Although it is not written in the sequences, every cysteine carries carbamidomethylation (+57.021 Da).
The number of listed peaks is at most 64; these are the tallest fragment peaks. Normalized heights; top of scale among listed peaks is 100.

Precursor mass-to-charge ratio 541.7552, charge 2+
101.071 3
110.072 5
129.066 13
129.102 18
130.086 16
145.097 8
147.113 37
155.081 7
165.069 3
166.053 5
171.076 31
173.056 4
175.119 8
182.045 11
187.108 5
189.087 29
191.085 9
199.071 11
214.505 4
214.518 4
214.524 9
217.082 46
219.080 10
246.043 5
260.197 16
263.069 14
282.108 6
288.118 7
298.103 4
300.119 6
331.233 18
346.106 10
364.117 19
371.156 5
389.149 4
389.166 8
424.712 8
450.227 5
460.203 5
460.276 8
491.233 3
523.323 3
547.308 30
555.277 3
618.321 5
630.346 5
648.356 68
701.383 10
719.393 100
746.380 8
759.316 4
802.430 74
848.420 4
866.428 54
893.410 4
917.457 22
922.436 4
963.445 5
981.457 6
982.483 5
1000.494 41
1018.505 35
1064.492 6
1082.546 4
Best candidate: TDM[+15.9949]ATSEALK (very high)
Mods: oxidation on M3
Theoretical neutral mass: 1081.4961 Da
Error: -0.3 ppm
Explained intensity: 72%
Bond coverage: 9 of 9
Protein's organism: Homo sapiens
Measured neutral mass: 1081.496 Da
Specificity: one end was not made by the enzyme
Residues whose order the peaks leave open: none
Marked peaks: 147.113 [y1], 260.197 [y2], 331.233 [y3], 460.276 [y4], 547.308 [y5], 648.356 [y6], 719.393 [y7], 866.428 [y8], 981.457 [y9], 491.233 [y9 2+], 217.082 [b2], 364.117 [b3], 129.102 [y1-H2O], 130.086 [y1-NH3], 630.346 [y6-H2O], 701.383 [y7-H2O], 802.430 [y8-CH4SO], 848.420 [y8-H2O], 424.712 [y8-H2O 2+], 917.457 [y9-CH4SO], 963.445 [y9-H2O], 199.071 [b2-H2O], 300.119 [b3-CH4SO], 346.106 [b3-H2O], 371.156 [b4-CH4SO], 759.316 [b8-CH4SO], 189.087 [a2], 191.085 [M[+15.9949]A-CO internal], 219.080 [M[+15.9949]A internal], 263.069 [DM[+15.9949] internal], 288.118 [SEA internal], 389.166 [ATSE internal]

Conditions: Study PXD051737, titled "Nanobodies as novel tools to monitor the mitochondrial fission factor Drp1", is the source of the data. The analysed material came from Homo sapiens. The sample: strain: U2OS; material: cell lysate pull-down (bound fraction); extract: nanotrap immunoprecipitation. The sample was digested using trypsin. Data acquired on Q Exactive HF. Fragments with a clear isotope pattern were recalculated as singly charged ions.